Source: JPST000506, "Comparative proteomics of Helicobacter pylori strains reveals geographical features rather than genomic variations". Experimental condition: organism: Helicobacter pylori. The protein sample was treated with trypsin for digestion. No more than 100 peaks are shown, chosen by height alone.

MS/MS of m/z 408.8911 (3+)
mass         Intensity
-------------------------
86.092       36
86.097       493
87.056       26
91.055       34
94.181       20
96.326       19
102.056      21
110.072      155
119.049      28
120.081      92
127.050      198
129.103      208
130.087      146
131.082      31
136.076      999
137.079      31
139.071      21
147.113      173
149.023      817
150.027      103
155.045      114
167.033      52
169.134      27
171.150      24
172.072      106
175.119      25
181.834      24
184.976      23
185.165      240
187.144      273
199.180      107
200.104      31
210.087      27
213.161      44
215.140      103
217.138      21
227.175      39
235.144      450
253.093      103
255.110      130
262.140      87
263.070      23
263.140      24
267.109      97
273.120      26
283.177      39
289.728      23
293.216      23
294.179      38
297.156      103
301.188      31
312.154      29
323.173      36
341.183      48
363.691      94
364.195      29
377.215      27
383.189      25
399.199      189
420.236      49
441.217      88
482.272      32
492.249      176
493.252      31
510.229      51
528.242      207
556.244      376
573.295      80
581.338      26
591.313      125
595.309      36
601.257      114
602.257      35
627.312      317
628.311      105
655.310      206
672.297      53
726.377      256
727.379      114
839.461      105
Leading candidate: GNTLIVVEHDK
P(correct): 99%
Competing matches: nothing close
Formula: C53H89N15O18
Monoisotopic mass: 1223.6510 Da
Intensity explained: 36%
Source protein: UvrABC system protein A (uvrA, P56474)
Protein positions: 531-541
Organism: Helicobacter pylori
Observed mass: 1223.651 Da
Stretches of unproven order: G1-N2
Peaks accounted for: 86.097 -> immonium L/I | 87.056 -> immonium N | 102.056 -> immonium E | 110.072 -> immonium H | 129.103 -> y1-H2O | 130.087 -> y1-NH3 | 147.113 -> y1 | 155.045 -> b2-NH3 | 172.072 -> b2 | 200.104 -> y3^2+ | 255.110 -> b3-H2O | 262.140 -> y2 | 263.140 -> y2 M+1 | 273.120 -> b3 | 363.691 -> y6^2+ | 364.195 -> y6^2+ M+1 | 399.199 -> y3 | 420.236 -> y7^2+ | 482.272 -> b9^2+ | 510.229 -> y4-H2O | 528.242 -> y4 | 581.338 -> b6-NH3 | 627.312 -> y5 | 628.311 -> y5 M+1 | 726.377 -> y6 | 727.379 -> y6 M+1 | 839.461 -> y7